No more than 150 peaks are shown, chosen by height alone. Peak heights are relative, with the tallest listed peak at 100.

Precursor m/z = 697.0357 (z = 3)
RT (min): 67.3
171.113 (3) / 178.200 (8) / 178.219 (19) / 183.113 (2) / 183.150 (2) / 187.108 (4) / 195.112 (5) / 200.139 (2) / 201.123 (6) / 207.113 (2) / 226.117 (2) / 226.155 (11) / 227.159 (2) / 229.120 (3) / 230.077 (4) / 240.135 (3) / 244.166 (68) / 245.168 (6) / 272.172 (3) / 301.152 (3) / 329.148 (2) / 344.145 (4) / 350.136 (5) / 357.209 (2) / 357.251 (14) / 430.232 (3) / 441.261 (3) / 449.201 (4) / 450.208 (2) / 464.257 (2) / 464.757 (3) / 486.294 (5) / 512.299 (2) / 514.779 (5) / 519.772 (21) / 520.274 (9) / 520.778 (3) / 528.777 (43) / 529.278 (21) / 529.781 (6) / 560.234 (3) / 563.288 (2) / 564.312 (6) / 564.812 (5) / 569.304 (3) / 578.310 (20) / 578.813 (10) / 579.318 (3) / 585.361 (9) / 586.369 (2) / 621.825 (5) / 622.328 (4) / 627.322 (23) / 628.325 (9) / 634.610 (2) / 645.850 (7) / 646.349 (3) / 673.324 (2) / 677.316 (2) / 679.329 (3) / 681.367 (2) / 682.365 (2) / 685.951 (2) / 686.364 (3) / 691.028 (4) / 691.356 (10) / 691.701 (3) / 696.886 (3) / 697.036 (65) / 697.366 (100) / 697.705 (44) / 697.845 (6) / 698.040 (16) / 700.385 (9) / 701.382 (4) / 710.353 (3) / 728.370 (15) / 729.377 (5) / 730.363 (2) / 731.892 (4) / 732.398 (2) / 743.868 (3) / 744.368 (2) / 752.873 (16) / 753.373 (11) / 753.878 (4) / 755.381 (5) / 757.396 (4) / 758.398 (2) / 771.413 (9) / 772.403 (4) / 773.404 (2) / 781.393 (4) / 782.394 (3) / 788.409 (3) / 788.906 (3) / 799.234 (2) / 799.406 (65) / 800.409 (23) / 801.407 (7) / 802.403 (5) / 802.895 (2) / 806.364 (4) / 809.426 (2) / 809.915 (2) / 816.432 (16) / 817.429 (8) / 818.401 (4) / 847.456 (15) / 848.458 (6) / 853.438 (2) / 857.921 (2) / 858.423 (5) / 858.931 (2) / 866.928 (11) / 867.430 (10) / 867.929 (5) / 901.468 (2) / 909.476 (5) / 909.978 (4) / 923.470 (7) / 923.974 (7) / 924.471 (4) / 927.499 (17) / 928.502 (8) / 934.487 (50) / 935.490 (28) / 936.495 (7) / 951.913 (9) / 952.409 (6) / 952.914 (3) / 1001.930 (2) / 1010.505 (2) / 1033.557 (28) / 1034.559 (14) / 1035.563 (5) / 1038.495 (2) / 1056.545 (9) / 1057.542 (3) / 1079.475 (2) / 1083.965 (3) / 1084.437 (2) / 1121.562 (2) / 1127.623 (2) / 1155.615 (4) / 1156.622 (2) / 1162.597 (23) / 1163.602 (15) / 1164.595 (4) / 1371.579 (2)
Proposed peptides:
1. AVNRADTAKEVSFDVELPK (0.99)
Molecular formula: C91H149N25O31; Monoisotopic mass: 2088.0851 Da; Mass error: +0.1 ppm; Backbone bonds with an ion: 15 of 18; From protein: Inter-alpha-trypsin inhibitor heavy chain H3 (ITIH3, F7GAT4); Location: 67-85; Protein's organism: Macaca mulatta; Measured neutral mass: 2088.085 Da
Matched peaks:
ion	m/z
b2	171.113
int VS	187.108
int AK	200.139
int EV-CO	201.123
y2-H2O	226.155
y2-H2O isotope	227.159
int EV	229.120
y2	244.166
y2 isotope	245.168
int DVE	344.145
int SFD	350.136
y3	357.251
int TAKE	430.232
b4	441.261
int VSFD	449.201
int VSFD isotope	450.208
b9(2+)	464.257
y4	486.294
b5	512.299
b10-H2O(2+)	519.772
b10-H2O(2+) isotope	520.274
b10-H2O(2+) 2nd isotope	520.778
b10(2+)	528.777
b10(2+) isotope	529.278
b10(2+) 2nd isotope	529.781
b11-H2O(2+)	569.304
b11(2+)	578.310
b11(2+) isotope	578.813
b11(2+) 2nd isotope	579.318
y5	585.361
y5 isotope	586.369
b12(2+)	621.825
b12(2+) isotope	622.328
b6	627.322
b6 isotope	628.325
y11(2+)	645.850
y11(2+) isotope	646.349
y12(2+)	681.367
p-H2O(3+)	691.028
p-NH3(3+)	691.356
p(3+)	697.036
p(3+) isotope	697.366
p(3+) 2nd isotope	697.705
p(3+) 3rd isotope	698.040
y6	700.385
y6 isotope	701.382
b7-H2O	710.353
b7	728.370
b7 isotope	729.377
y13(2+)	731.892
y13(2+) isotope	732.398
b14-H2O(2+)	743.868
b14-H2O(2+) isotope	744.368
b14(2+)	752.873
b14(2+) isotope	753.373
b14(2+) 2nd isotope	753.878
a8	771.413
b8-H2O	781.393
b8-H2O isotope	782.394
b8	799.406
b8 isotope	800.409
b8 2nd isotope	801.407
b8 3rd isotope	802.403
y7	847.456
y7 isotope	848.458
b16-H2O(2+)	857.921
b16-NH3(2+)	858.423
b16-NH3(2+) isotope	858.931
b16(2+)	866.928
b16(2+) isotope	867.430
b16(2+) 2nd isotope	867.929
b17(2+)	923.470
b17(2+) isotope	923.974
b17(2+) 2nd isotope	924.471
b9	927.499
b9 isotope	928.502
y8	934.487
y8 isotope	935.490
y8 2nd isotope	936.495
y9	1033.557
y9 isotope	1034.559
y9 2nd isotope	1035.563
b10	1056.545
b10 isotope	1057.542
a11	1127.623
b11	1155.615
b11 isotope	1156.622
y10	1162.597
y10 isotope	1163.602
y10 2nd isotope	1164.595

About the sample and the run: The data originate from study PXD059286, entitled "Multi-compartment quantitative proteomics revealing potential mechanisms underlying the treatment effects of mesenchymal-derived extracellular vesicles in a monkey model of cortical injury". The sample was prepared from Macaca mulatta. Recorded for this sample: material: depleted plasma; health: cortical injury of primary motor cortex; time: 14 days after injury (before second infusion). Peptides were generated by digestion with trypsin. MS2 spectra: HCD, acquired on Orbitrap Fusion Lumos.